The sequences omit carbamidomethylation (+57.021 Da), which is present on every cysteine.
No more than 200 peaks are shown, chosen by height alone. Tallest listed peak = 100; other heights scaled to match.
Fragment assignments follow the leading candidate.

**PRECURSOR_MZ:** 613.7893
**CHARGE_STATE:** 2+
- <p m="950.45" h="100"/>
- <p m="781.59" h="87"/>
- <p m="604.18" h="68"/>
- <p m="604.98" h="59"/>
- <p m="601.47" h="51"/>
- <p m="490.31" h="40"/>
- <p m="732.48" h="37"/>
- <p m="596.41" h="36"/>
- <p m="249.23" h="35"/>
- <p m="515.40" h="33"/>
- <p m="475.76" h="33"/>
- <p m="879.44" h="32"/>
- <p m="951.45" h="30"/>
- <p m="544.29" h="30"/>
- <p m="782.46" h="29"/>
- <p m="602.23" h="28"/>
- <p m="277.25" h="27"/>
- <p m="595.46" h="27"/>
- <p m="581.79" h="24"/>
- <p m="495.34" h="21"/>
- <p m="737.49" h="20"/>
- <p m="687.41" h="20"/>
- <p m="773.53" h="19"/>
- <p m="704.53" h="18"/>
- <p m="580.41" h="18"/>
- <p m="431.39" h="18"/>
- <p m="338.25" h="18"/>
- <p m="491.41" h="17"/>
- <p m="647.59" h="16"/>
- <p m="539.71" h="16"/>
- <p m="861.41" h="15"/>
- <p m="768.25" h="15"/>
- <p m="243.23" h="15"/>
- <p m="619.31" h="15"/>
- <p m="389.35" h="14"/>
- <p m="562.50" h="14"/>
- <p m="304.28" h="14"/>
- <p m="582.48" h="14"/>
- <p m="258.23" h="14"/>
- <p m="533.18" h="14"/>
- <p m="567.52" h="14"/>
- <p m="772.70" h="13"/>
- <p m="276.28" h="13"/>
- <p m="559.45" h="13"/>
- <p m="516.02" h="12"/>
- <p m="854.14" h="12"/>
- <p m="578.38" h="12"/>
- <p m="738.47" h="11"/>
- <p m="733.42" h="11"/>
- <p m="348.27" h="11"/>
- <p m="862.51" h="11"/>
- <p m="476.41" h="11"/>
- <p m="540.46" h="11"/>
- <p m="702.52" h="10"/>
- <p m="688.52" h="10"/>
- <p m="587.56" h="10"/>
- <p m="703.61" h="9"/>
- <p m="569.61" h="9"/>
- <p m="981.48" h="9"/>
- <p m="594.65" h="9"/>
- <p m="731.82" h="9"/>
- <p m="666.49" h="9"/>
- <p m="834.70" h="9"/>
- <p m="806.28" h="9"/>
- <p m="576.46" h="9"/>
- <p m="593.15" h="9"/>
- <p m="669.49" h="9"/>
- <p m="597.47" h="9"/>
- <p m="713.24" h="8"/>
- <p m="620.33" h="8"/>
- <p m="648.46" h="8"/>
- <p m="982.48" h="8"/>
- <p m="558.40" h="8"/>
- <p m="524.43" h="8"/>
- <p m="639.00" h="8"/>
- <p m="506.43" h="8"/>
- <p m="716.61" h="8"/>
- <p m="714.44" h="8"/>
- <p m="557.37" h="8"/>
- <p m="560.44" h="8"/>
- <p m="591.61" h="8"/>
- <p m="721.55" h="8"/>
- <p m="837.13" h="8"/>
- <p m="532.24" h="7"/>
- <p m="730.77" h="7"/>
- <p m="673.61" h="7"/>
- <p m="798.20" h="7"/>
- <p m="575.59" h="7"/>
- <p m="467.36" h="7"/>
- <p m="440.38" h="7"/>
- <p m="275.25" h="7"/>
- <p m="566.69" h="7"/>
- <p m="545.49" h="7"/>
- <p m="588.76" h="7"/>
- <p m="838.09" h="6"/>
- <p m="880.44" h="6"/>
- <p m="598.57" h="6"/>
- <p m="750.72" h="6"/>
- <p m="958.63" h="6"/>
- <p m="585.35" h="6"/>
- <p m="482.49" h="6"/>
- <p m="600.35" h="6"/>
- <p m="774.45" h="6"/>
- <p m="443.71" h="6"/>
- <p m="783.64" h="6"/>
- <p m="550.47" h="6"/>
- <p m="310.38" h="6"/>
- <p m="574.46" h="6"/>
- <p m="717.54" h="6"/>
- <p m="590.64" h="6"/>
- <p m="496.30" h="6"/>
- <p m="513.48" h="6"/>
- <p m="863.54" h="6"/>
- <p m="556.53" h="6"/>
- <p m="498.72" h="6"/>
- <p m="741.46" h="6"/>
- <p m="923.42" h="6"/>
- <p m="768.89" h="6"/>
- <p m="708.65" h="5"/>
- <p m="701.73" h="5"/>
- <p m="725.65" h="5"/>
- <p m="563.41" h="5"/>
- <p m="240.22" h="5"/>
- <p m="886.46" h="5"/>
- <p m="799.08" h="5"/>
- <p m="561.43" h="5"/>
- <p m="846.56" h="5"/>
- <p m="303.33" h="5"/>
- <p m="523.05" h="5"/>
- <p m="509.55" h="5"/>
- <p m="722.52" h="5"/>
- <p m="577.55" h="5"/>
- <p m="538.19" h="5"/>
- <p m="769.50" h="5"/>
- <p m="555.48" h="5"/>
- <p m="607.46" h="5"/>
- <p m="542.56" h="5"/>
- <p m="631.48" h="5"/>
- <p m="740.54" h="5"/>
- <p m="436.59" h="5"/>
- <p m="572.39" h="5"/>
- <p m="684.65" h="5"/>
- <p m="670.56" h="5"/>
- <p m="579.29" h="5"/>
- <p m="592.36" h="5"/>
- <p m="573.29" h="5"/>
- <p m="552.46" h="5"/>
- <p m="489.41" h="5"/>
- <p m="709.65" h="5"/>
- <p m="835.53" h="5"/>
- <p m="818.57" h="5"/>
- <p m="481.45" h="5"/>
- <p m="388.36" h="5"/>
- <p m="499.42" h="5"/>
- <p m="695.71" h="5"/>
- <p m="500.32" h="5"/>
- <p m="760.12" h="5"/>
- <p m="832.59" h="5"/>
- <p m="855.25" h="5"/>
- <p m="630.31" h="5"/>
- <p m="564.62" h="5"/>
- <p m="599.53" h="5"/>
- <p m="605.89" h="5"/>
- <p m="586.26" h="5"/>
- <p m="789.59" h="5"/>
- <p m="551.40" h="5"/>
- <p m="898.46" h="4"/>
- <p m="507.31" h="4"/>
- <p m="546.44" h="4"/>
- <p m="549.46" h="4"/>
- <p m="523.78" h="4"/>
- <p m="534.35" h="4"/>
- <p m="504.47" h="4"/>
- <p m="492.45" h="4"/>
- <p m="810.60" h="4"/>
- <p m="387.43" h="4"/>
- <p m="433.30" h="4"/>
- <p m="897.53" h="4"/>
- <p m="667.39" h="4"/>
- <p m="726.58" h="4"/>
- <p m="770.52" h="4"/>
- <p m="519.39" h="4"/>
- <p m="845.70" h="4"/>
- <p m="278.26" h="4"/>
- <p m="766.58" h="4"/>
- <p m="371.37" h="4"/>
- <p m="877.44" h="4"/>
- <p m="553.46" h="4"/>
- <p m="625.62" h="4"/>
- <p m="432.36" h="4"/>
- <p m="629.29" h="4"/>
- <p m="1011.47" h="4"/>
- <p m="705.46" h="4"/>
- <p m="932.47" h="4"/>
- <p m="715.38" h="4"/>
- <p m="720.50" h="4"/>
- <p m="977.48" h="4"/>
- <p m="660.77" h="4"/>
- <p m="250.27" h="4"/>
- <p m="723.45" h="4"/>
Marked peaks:
- 249.23: a2
- 277.25: b2
- 304.28: y2
- 348.27: b3
- 433.30: y3
- 475.76: y8++
- 490.31: y4
- 491.41: y4 isotope
- 495.34: b4
- 496.30: b4 isotope
- 619.31: y5
- 732.48: y6
- 733.42: y6 isotope
- 737.49: b6
- 738.47: b6 isotope
- 879.44: y7
- 880.44: y7 isotope
- 932.47: y8-H2O
- 950.45: y8
- 951.45: y8 isotope
Best hit: YLAM(+15.99)IEGEER [99%]
Molecular formula: C52H83N13O19S | Monoisotopic mass: 1225.5649 Da | Precursor error: -0.7 ppm | Intensity explained: 22% | Backbone bonds with an ion: 7 of 9 | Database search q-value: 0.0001 | Precursor neutral mass: 1225.564 Da | Residues whose order the peaks leave open: Y1-L2, E9-R10

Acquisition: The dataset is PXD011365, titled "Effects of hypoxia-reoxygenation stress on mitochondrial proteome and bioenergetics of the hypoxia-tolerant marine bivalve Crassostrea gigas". Species of origin: Magallana gigas. Sample details: material: gill mitochondria; extract: phosphoprotein-enriched mitochondrial proteins. Enzyme: trypsin. MS2 resolution: low (0.5 m/z tolerance).